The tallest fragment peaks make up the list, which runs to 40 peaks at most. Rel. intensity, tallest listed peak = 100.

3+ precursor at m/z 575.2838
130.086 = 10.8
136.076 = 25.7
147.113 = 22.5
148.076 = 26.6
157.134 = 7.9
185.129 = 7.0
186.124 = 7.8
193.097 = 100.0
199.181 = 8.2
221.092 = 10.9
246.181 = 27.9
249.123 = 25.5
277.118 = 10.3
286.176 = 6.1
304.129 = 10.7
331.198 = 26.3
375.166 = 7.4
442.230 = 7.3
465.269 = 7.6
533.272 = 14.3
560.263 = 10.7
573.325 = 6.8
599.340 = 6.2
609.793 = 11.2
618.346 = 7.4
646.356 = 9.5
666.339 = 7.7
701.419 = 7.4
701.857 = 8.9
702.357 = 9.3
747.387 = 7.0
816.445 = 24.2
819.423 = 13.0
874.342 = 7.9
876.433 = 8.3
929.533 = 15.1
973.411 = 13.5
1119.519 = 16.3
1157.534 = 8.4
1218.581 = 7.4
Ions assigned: 130.086 = y1-NH3, 136.076 = Y immonium, 147.113 = y1, 157.134 = internal-AL-CO, 185.129 = internal-AL, 193.097 = a1, 221.092 = b1, 246.181 = y2, 286.176 = internal-TAL, 304.129 = b2-H2O, 375.166 = b3-H2O, 560.263 = y9 2+, 609.793 = y10 2+, 618.346 = y5, 666.339 = y11 2+, 701.857 = y12 2+, 702.357 = y12 2+ iso1, 747.387 = y6, 876.433 = y7, 1119.519 = y9, 1218.581 = y10
Suggested sequence: (cam)-YTALVDQEEKEDVK
Reliability: probable, 85%
Mods: carbamidomethylation on the N-terminus; Elemental formula: C74H118N18O29; Calculated monoisotopic mass: 1722.8312 Da; Precursor mass error: -0.9 ppm; Share of listed intensity explained: 57%; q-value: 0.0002; Precursor neutral mass: 1722.830 Da; Order taken from the database: D6-Q7, K10-D12

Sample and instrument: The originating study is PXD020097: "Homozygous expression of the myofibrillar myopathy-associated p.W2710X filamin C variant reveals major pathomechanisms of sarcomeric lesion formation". This sample is of Mus musculus origin. Laser microdissection of type I and II soleus fiber sarcoplasm; formic acid lysis, reduction/alkylation, tryptic digestion; ~200 ng peptides on UltiMate 3000 nano LC coupled to Q Exactive, label-free DDA; Mascot search, spectral counting. The sample: material: soleus muscle fiber sarcoplasm, laser-microdissected; extract: tryptic digest. Proteins were proteolysed with trypsin. The instrument used was Q Exactive.